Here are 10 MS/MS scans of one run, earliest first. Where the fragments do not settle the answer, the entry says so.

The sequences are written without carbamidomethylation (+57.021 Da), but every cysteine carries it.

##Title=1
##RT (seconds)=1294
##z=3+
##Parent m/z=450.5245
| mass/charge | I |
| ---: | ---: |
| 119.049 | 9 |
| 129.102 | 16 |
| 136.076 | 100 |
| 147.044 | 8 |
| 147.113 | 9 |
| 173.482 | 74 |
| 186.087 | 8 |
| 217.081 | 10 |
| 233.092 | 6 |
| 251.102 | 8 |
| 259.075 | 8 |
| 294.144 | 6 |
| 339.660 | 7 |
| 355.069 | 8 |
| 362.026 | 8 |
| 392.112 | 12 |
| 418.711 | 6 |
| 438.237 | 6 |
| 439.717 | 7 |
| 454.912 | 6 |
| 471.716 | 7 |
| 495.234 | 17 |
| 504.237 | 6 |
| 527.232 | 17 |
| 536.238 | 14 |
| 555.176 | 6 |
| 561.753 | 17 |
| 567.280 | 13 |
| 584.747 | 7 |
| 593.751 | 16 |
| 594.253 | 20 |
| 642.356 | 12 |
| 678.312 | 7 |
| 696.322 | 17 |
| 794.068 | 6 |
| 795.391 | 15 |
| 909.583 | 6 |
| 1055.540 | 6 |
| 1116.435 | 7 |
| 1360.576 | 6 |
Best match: YDEM[Oxidation]VEEM[Dioxidation]KK (probable)
Fragment ions:
Imm-Y 136.076
y9(2+) 13C 594.253
y9-CH4SO(2+) 561.753
y8-H2O(2+) 527.232
y5 696.322
y1-H2O 129.102
y9(2+) 593.751
y6 795.391
y8(2+) 536.238
y4 567.280
internal DEM[Oxidation] 392.112
y1 147.113
a2 251.102
y7(2+) 471.716
y9-H2O(2+) 584.747
y7-CH4SO(2+) 439.717
y5-H2O 678.312
y5-H2O(2+) 339.660
y8-CH4SO(2+) 504.237
y3 438.237
b4 555.176

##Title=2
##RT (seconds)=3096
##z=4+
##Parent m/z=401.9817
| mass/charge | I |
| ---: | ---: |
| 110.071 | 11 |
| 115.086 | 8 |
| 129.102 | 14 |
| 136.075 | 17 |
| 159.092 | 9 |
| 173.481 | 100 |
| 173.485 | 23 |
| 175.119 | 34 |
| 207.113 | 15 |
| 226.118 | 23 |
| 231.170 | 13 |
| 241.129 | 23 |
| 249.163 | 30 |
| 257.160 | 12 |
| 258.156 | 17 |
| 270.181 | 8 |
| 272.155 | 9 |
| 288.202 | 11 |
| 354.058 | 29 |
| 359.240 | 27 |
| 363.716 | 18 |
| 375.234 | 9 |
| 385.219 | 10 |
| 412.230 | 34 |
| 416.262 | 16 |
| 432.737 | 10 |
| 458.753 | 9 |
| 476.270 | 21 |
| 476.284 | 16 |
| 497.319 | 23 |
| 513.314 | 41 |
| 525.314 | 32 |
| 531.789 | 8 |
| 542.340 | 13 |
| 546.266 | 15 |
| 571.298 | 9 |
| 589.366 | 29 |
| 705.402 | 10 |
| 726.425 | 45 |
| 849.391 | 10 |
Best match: TRPGLQPQHLTSLR picked at isotope +1 (confident)
Fragment ions:
y6 726.425
y1 175.119
b4 412.230
b5 525.314
y5 589.366
b2-NH3 241.129
a5 497.319
y8(2+) 476.270
y6(2+) 363.716
b2 258.156
y4 476.284
Imm-H 110.071
y2 288.202
y3 375.234
y9-NH3(2+) 531.789

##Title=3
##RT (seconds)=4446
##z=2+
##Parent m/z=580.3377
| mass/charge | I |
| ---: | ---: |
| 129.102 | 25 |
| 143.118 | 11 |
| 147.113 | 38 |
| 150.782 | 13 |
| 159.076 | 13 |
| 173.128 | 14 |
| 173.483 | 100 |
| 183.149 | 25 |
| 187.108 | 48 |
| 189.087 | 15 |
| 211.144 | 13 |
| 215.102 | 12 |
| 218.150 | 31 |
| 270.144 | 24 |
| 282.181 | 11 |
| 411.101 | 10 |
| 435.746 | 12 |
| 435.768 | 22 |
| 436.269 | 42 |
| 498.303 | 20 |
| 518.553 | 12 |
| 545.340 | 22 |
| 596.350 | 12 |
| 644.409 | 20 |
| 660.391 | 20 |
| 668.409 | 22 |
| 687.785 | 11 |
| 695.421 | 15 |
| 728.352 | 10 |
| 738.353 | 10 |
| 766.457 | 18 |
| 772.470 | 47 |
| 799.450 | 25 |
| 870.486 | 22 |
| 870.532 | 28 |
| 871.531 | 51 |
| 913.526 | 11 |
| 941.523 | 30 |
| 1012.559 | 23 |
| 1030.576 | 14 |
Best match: RLIDGIMAAAK picked at isotope +1 (confident)
Fragment ions:
y1 147.113
y2 218.150
b9 941.523
y1-H2O 129.102
b7 799.450
b10 1012.559
b8 870.486
b6 668.409
b4 498.303
b8(2+) 435.746
a9 913.526

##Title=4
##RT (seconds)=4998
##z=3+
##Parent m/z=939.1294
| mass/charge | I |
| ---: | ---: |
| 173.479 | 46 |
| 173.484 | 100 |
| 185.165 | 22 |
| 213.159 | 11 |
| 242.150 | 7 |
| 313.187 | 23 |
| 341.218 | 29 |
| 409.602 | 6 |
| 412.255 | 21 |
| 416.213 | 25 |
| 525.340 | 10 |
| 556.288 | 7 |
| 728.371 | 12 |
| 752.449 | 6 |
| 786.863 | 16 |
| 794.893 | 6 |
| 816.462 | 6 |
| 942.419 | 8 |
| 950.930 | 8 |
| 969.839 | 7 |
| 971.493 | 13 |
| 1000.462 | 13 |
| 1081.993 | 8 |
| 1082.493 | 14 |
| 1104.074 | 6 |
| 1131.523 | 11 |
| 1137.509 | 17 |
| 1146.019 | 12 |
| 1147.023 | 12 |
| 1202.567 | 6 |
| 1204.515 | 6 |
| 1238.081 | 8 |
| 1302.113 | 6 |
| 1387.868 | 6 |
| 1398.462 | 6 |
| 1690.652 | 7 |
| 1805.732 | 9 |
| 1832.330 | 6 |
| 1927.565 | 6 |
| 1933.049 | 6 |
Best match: VLQAIQYVQSNPDEVCPAGW[Oxidation]KPGDK (unlikely)
Fragment ions:
b3 341.218
y4 416.213
internal LQA 313.187
a2 185.165
b4 412.255
y20-NH3(2+) 1137.509
y19(2+) 13C 1082.493
y18(2+) 1000.462
y9 971.493
y6-H2O 728.371
y20(2+) 1146.019
b2 213.159
y10 1131.523
b5 525.340
y17-NH3(2+) 942.419
y22(2+) 1238.081
y19(2+) 1081.993
y17(2+) 950.930
internal LQ 242.150
internal PAGW[Oxidation]K 556.288
y23(2+) 1302.113
y21(2+) 1202.567
b7 816.462

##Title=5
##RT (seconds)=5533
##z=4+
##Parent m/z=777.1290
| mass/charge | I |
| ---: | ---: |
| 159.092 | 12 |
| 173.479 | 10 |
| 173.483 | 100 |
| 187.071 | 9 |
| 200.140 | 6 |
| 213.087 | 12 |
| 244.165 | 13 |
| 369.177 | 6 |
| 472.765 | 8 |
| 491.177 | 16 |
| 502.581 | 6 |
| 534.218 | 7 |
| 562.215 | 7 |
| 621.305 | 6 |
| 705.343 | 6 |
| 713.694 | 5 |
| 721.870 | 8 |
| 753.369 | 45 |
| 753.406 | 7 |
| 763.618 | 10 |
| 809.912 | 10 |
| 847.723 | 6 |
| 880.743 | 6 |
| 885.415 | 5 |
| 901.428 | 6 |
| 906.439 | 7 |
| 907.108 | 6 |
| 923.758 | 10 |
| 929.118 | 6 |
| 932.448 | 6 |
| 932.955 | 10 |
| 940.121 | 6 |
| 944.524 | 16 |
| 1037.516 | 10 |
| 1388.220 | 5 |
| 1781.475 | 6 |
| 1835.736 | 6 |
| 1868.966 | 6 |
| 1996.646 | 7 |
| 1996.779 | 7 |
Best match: EGVTTATSHGLWMNIPDYDAPTQM[Oxidation]VKPK picked at isotope +2 (probable)
Fragment ions:
y13(2+) 753.369
internal PDYD 491.177
y8 944.524
y2 244.165
Imm-W 159.092
y16(2+) 13C 932.955
y14(2+) 809.912
b2 187.071
y8(2+) 472.765
internal PDYDA 562.215
y24(3+) 906.439
y25(3+) 940.121
y25(4+) 705.343
y13(3+) 502.581
b4-H2O 369.177
y16(2+) 932.448

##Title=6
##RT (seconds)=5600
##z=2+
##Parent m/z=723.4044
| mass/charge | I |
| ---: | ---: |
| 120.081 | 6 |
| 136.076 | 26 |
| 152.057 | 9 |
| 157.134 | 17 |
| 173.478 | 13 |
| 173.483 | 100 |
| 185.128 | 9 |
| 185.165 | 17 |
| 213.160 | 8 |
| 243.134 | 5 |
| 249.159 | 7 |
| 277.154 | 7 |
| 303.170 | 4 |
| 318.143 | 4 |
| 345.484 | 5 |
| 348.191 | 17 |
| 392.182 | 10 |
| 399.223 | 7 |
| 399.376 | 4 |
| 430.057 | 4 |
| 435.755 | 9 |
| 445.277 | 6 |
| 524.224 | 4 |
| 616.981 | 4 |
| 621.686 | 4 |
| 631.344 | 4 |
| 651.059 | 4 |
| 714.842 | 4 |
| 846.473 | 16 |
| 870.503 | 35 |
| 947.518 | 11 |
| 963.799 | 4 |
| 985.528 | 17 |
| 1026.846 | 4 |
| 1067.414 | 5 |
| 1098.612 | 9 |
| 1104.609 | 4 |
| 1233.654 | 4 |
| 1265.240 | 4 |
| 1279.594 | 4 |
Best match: ALYLDPNTIQLGK (probable)
Fragment ions:
y8 870.503
Imm-Y 136.076
b3 348.191
y9 985.528
a2 157.134
internal YLD 392.182
y10 1098.612
b2 185.128
y8(2+) 435.755
y4 445.277
y11(2+) 631.344

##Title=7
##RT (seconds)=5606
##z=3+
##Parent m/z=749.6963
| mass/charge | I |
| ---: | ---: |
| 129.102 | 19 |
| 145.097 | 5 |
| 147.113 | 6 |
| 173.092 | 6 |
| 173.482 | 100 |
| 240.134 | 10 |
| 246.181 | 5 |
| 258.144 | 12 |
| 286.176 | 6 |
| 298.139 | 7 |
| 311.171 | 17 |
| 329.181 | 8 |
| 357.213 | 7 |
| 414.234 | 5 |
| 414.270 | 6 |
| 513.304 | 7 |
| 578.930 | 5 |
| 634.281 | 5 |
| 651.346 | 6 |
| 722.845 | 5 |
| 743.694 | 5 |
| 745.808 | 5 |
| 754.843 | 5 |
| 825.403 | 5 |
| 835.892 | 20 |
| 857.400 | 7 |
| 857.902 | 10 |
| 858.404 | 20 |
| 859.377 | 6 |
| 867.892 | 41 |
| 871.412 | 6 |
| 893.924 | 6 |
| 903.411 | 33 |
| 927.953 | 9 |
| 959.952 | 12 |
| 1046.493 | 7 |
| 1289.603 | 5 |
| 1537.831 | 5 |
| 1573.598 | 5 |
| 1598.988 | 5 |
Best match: GVTALAPEAQNFDLM[Oxidation]YNQVK plus a sodium ion in place of a proton (+21.982 Da), site not determined (possible)
Fragment ions:
y14(2+) 867.892
y15(2+) 903.411
y14-CH4SO(2+) 835.892
a2 129.102
b4-H2O 311.171
b3 258.144
y16(2+) 959.952
b3-H2O 240.134
y16-CH4SO(2+) 927.953
b4 329.181
internal APE 298.139
y3-NH3 357.213
b6 513.304
y15-CH4SO(2+) 871.412
y1 147.113
internal TAL 286.176
y5 651.346
internal TA 173.092
y14-NH3(2+) 859.377
internal TA-CO 145.097
y12-CH4SO(2+) 722.845
y2 246.181
y12(2+) 754.843
p-H2O(3+) 743.694

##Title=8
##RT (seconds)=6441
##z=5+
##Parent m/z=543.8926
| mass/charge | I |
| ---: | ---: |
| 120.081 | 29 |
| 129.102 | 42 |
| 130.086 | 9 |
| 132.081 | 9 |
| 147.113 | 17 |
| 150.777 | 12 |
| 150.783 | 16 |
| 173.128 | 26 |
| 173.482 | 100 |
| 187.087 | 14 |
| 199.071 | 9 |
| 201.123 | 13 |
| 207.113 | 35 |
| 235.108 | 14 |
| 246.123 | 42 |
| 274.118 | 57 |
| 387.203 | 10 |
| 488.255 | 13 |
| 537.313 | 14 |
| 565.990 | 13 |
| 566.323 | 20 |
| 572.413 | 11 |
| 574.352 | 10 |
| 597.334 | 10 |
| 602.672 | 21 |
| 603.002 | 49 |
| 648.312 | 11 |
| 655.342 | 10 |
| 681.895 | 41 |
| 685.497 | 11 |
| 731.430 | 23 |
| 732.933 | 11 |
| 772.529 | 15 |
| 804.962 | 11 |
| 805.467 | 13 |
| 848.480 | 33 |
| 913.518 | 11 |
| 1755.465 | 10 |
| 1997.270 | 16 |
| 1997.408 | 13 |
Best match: SWLSSESLQSFVSQHTHSIIALKK picked at isotope +2 (probable)
Fragment ions:
b2 274.118
a2 246.123
y1-H2O 129.102
y12(2+) 681.895
y15(2+) 848.480
Imm-F 120.081
y13(2+) 731.430
y15(3+) 13C 566.323
y1 147.113
y7 772.529
y14(2+) 13C 805.467
y15(3+) 565.990
y14(2+) 804.962
y6 685.497
y5 572.413
b3 387.203
y10(2+) 574.352
y1-NH3 130.086

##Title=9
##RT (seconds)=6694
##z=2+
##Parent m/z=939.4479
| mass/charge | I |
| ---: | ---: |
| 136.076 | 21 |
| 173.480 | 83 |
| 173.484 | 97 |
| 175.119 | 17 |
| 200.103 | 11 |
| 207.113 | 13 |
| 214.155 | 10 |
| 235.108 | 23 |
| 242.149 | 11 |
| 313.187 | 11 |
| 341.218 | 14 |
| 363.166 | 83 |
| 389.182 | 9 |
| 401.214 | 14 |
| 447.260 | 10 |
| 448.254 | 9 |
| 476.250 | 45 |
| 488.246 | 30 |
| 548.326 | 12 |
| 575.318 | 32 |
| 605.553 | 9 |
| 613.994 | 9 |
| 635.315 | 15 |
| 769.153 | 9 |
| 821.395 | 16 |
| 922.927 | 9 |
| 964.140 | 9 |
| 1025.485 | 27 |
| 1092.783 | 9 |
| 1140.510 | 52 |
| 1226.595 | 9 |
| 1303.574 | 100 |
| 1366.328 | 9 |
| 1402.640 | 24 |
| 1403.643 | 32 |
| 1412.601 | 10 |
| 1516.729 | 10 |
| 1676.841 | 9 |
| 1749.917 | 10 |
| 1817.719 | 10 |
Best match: YAQLVYN[Deamidated]GFWFSPER (confident)
Fragment ions:
y10 1303.574
b3 363.166
y9 1140.510
b4 476.250
y11 13C 1403.643
b5 575.318
y4 488.246
y8 1025.485
y11 1402.640
b2 235.108
Imm-Y 136.076
y1 175.119
y6 821.395
y5 635.315
y3 401.214
internal QLV 341.218
a2 207.113
internal AQL 313.187
internal AQ 200.103
internal QL 242.149
internal QL-CO 214.155
a4 448.254

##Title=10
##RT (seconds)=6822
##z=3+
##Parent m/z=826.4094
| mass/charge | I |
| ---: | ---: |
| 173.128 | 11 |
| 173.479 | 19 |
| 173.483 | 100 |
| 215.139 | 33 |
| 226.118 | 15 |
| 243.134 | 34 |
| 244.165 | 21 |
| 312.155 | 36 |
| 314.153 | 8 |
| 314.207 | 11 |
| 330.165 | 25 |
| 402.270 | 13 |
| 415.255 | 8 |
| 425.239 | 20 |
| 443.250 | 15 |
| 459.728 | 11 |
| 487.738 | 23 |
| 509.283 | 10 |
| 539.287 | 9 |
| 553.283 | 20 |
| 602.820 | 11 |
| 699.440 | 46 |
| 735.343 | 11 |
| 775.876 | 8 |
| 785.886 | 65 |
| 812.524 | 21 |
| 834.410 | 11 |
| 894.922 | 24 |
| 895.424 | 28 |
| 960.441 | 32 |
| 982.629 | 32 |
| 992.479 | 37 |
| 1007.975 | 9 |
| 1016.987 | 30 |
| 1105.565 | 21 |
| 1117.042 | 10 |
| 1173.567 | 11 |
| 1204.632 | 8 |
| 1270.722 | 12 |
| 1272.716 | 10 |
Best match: IESILMSMPQTASWLYDHQPK picked at isotope +2 (probable)
Fragment ions:
y13(2+) 785.886
b3-H2O 312.155
b2 243.134
a2 215.139
y16(2+) 960.441
y17(2+) 1016.987
y15(2+) 13C 895.424
b3 330.165
y15(2+) 894.922
y2 244.165
b4-H2O 425.239
b4 443.250
internal PQ 226.118
y9 1173.567
internal SIL 314.207
y19(2+) 1117.042
y4 509.283
y17-H2O(2+) 1007.975
a4 415.255

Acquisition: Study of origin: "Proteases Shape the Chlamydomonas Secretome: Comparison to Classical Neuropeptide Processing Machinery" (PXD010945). Taxonomy: Chlamydomonas reinhardtii. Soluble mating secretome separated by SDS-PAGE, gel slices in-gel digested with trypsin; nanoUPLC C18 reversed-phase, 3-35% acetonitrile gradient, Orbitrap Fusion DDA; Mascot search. Experimental condition: material: soluble secretome of mating gametes; extract: SDS-PAGE gel slice, tryptic digest. Digest: trypsin. Instrument: Orbitrap Fusion, HCD.